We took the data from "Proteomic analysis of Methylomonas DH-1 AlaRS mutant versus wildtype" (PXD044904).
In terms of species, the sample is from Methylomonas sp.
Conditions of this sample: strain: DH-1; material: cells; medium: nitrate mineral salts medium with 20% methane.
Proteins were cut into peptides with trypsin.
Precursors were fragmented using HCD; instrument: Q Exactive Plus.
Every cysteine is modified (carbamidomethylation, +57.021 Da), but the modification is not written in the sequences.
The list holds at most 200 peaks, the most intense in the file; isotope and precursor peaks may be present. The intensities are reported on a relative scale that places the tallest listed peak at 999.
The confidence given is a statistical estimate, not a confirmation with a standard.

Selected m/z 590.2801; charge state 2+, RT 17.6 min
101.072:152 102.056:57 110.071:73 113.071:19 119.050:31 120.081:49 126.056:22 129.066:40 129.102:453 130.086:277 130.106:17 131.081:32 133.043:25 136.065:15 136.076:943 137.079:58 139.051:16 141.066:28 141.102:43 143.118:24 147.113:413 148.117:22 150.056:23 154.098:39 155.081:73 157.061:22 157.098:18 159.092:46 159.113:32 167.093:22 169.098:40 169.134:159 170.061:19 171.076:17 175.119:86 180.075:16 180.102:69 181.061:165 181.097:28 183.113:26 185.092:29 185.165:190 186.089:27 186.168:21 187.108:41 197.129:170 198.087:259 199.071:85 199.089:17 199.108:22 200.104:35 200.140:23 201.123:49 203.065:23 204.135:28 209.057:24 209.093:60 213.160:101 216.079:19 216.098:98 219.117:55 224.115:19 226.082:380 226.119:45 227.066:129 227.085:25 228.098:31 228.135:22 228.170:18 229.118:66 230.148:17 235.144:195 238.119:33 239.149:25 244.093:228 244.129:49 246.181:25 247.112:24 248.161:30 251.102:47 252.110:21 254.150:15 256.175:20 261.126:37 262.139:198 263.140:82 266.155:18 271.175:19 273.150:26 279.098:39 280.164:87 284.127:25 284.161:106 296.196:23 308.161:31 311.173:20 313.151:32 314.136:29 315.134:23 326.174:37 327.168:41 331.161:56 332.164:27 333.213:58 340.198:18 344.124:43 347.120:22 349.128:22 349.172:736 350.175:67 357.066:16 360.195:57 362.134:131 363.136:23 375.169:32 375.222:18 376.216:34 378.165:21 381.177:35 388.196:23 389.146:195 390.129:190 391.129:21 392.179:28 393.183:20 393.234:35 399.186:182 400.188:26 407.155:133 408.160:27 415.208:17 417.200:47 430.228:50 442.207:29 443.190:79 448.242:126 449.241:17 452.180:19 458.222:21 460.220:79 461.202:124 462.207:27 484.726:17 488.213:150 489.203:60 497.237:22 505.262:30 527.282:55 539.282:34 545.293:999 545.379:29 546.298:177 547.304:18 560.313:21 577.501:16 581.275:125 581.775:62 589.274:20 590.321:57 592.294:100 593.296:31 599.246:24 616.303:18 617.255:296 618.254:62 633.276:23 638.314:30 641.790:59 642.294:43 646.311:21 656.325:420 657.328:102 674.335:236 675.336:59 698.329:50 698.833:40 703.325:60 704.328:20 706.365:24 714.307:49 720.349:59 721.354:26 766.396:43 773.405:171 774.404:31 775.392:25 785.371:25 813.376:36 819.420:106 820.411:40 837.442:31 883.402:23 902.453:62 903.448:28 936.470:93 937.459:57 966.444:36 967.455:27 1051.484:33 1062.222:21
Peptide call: QDYVEPVSDK - 0.99
Modifications: none | Molecular formula: C51H78N12O20 | Calculated mass: 1178.5455 Da | Precursor error: +0.1 ppm | Share of listed intensity explained: 66% | Measured neutral mass: 1178.546 Da
Peak assignments: 101.072: a1; 102.056: immonium E; 129.102: y1-18; 130.086: y1-17; 130.106: y1-18 13C; 136.076: immonium Y; 137.079: immonium Y 13C; 147.113: y1; 148.117: y1 13C; 159.113: int. VS-28; 169.098: int. VS-18; 169.134: int. PV-28; 187.108: int. VS; 197.129: int. PV; 201.123: int. VE-28; 203.065: int. SD; 216.098: a2; 226.082: b2-18; 227.066: b2-17; 227.085: b2-18 13C; 229.118: int. VE; 235.144: int. YV-28; 244.093: b2; 244.129: y2-18; 251.102: int. DY-28; 262.139: y2; 263.140: int. YV; 273.150: y5^2; 279.098: int. DY; 284.161: int. PVS; 308.161: int. VEP-18; 326.174: int. VEP; 331.161: y3-18; 332.164: y3-18 13C; 349.172: y3; 350.175: y3 13C; 378.165: int. DYV; 389.146: b3-18; 390.129: b3-17; 391.129: b3-17 13C; 392.179: int. YVE; 399.186: int. PVSD; 400.188: int. PVSD 13C; 407.155: b3; 408.160: b3 13C; 430.228: y4-18; 448.242: y4; 449.241: y4 13C; 460.220: y8-17^2; 488.213: b4-18; 489.203: b4-17; 527.282: y5-18; 545.293: y5; 546.298: y5 13C; 547.304: y5 13C2; 581.275: precursor-18^2; 581.775: precursor-18^2 13C; 617.255: b5-18; 618.254: b5-18 13C; 656.325: y6-18; 657.328: y6-18 13C; 674.335: y6; 675.336: y6 13C; 714.307: b6-18; 773.405: y7; 774.404: y7 13C; 813.376: b7-18; 936.470: y8
Likely interfering peptide: VLM(+15.99)VQSGDSVK (2+, m/z 589.81): 213.160: b2; 246.181: y2; 333.213: y3; 360.195: b3; 505.262: y5; 592.294: y6; 720.349: y7; 819.420: y8